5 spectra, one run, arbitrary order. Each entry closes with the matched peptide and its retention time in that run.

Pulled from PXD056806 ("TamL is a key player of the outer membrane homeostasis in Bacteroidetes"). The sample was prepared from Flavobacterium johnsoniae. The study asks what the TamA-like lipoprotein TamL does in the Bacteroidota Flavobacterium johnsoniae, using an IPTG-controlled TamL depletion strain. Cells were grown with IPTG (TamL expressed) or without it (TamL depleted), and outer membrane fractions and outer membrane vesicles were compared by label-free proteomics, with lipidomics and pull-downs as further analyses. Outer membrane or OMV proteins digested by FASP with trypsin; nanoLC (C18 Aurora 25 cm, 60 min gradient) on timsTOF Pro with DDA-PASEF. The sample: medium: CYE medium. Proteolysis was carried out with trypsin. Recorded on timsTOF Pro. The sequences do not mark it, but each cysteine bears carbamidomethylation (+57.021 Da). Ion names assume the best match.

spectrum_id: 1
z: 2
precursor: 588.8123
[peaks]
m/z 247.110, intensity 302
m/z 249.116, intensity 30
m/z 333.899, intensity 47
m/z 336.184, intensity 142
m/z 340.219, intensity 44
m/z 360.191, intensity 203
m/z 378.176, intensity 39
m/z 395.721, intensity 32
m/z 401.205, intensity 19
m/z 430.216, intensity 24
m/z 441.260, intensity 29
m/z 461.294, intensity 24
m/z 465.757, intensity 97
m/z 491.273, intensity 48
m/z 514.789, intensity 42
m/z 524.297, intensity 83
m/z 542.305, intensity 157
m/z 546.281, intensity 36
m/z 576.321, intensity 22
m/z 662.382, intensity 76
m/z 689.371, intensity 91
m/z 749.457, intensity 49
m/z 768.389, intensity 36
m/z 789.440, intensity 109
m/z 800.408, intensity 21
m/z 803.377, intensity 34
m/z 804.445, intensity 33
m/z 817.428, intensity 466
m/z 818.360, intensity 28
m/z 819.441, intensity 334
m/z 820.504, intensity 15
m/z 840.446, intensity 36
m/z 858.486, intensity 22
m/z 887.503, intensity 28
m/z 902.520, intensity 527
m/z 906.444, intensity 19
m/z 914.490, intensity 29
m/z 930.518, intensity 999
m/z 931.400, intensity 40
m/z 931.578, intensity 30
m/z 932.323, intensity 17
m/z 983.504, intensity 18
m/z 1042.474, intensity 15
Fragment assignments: 247.110 is y2; 336.184 is b7-H2O²⁺; 360.191 is y3; 441.260 is b5; 465.757 is b9²⁺; 524.297 is b6-H2O; 542.305 is b6; 689.371 is b7; 789.440 is a8; 800.408 is b8-NH3; 817.428 is b8; 902.520 is a9; 930.518 is b9
Candidate: RVGGATFQIPM [99%]
Eluted at 65.5 min

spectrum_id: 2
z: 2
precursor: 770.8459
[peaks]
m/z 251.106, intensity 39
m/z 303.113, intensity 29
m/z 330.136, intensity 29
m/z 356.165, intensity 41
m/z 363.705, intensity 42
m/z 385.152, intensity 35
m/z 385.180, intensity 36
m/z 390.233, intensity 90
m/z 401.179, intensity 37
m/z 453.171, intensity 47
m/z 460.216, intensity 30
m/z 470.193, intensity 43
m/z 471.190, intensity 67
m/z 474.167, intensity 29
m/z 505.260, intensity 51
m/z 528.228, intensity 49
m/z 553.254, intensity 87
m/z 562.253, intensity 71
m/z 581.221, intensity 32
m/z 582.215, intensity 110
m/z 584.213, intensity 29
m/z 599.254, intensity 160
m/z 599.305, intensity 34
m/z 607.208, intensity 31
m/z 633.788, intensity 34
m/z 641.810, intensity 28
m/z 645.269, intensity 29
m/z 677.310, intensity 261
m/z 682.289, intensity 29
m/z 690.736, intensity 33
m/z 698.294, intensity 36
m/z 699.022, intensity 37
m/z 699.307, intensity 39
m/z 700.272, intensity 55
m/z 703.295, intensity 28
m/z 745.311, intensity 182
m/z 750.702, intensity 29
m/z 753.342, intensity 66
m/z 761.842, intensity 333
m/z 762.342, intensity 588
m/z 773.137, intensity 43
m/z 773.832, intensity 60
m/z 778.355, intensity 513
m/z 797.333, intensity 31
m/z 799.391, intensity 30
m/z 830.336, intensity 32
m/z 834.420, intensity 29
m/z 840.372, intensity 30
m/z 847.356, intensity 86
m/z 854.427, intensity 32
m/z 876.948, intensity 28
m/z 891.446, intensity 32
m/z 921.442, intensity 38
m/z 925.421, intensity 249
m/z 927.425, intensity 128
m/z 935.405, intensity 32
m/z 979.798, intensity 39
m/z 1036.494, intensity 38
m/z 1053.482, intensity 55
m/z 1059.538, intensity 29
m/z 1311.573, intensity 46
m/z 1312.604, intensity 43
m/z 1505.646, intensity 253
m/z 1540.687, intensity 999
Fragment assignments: 390.233 is y4; 401.179 is b4; 470.193 is b5-H2O; 471.190 is b5-NH3; 505.260 is y5; 562.253 is y11-NH3²⁺; 677.310 is y7; 698.294 is y14-NH3²⁺; 761.842 is p-H2O²⁺; 762.342 is p-NH3²⁺; 778.355 is y8; 847.356 is b8-NH3; 925.421 is y9; 1053.482 is y10; 1311.573 is y13; 1540.687 is p
Candidate: QTGNSQFTGDDTAAK [99%]
Eluted at 60.2 min

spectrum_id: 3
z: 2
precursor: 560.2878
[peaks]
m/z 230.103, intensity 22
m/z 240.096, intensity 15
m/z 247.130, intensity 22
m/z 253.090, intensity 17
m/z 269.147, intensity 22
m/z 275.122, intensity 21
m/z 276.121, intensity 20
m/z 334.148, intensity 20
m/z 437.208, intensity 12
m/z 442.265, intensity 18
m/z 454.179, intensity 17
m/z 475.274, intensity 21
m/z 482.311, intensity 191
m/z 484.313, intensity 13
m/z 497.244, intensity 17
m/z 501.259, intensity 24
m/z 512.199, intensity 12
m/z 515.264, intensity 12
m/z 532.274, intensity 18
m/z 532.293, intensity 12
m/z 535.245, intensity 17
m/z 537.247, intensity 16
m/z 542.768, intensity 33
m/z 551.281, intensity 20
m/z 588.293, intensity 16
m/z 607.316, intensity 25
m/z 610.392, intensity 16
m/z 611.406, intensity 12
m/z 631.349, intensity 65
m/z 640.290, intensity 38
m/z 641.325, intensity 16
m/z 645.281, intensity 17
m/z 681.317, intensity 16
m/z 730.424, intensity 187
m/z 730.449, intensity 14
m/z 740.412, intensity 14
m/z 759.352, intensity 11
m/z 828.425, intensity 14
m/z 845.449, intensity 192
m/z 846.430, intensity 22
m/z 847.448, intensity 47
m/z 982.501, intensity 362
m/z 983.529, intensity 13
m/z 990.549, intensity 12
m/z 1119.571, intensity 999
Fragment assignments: 247.130 is a2; 275.122 is b2; 515.264 is y5-NH3; 532.293 is y5; 551.281 is p-H2O²⁺; 588.293 is b5; 631.349 is y6; 730.424 is y7; 828.425 is y8-NH3; 845.449 is y8; 982.501 is y9; 1119.571 is p
Candidate: HHDVVGVNSR [98%]
Eluted at 7.8 min

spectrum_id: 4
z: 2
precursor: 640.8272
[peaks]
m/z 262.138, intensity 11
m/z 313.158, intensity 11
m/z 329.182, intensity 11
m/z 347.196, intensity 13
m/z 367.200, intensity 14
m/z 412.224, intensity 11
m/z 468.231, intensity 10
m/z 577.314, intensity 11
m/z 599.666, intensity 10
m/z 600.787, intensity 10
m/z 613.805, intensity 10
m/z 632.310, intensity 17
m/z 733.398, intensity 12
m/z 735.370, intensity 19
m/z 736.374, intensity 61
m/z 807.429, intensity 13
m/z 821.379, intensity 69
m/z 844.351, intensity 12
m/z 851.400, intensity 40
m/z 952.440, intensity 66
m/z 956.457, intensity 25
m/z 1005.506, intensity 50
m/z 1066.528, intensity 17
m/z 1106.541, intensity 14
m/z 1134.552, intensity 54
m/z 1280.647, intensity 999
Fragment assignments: 329.182 is y3-H2O; 347.196 is y3; 577.314 is b5; 821.379 is b7; 1005.506 is b9; 1106.541 is y10-H2O; 1134.552 is b10
Candidate: RGYSIEDLAEK [99%]
Eluted at 40.2 min

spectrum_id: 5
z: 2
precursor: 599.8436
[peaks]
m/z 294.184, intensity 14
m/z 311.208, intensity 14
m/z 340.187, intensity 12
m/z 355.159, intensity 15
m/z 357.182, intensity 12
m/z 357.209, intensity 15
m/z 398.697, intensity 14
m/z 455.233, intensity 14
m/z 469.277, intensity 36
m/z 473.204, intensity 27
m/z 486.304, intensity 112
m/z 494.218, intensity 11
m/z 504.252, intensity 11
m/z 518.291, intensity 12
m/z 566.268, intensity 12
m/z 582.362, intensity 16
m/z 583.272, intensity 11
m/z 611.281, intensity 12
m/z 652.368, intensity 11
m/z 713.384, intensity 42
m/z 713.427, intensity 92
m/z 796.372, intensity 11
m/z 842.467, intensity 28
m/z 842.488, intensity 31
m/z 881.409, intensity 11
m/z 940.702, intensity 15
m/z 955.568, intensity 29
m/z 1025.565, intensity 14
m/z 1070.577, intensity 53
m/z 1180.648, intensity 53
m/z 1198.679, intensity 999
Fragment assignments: 340.187 is b3-NH3; 357.209 is b3; 469.277 is y4-NH3; 486.304 is y4; 582.362 is y5-NH3; 583.272 is b5-NH3; 713.384 is b6; 713.427 is y6; 842.467 is y7; 955.568 is y8; 1070.577 is y9; 1198.679 is p
Candidate: KDLENLPITR [99%]
Eluted at 36.5 min